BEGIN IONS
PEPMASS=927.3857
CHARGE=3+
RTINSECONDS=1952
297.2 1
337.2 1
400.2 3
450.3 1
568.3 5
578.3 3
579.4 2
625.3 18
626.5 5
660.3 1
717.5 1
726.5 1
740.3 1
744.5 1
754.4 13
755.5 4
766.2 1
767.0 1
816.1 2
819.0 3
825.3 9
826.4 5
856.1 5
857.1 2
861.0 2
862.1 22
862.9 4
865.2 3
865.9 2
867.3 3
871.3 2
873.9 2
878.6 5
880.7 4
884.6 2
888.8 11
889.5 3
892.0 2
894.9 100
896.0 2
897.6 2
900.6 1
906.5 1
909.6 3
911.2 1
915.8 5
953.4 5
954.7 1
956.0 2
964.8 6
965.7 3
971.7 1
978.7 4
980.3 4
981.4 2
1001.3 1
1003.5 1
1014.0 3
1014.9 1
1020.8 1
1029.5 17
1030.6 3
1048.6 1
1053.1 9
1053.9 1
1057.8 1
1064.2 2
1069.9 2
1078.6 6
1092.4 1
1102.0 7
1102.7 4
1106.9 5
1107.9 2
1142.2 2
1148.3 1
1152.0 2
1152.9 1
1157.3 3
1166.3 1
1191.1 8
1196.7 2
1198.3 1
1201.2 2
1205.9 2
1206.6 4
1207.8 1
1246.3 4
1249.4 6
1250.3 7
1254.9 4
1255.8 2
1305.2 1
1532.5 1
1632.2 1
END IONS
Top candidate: LPAPAKPEQDS(+79.97)DSDS(+79.97)EGAAEGPAGAPR
ID confidence: low
Close rivals: LPAPAKPEQDSDS(+79.97)DS(+79.97)EGAAEGPAGAPR (low); LPAPAKPEQDS(+79.97)DS(+79.97)DSEGAAEGPAGAPR (very low)
From protein: NFATC2-interacting protein (Nfatc2ip, O09130); Residues: 69-95; Observed mass: 2779.135 Da
Matched peaks (best match): 400.2 y4 | 568.3 y6 | 625.3 y7 | 754.4 y8 | 825.3 y9 | 953.4 y11 | 1249.4 y13 | 867.3 y17++ | 1102.0 y21++ | 578.3 b6 | 1014.0 b19++ | 1078.6 b20++ | 1191.1 b23++ | 915.8 y18-H2O++ | 865.2 b16-H3PO4++ | 964.8 b19-H3PO4++ | 1029.5 b10-H2O or b20-H3PO4++ | 1053.1 y20++ or y21-H3PO4++ | 894.9 precursor-H3PO4+++ | 755.5 y8 isotope | 826.4 y9 isotope

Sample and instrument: Derived from Mus musculus. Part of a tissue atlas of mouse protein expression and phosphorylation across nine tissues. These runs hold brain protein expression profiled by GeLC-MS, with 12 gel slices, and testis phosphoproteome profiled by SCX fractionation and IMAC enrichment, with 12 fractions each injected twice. Conditions of this sample: run type: fraction series; material: testis; extract: phosphopeptides, SCX-IMAC enrichment; fraction: 8. Cleavage enzyme: trypsin. Instrument = LTQ Orbitrap; fragmentation = CID. Low-resolution MS/MS; allow 0.5 m/z on fragment masses.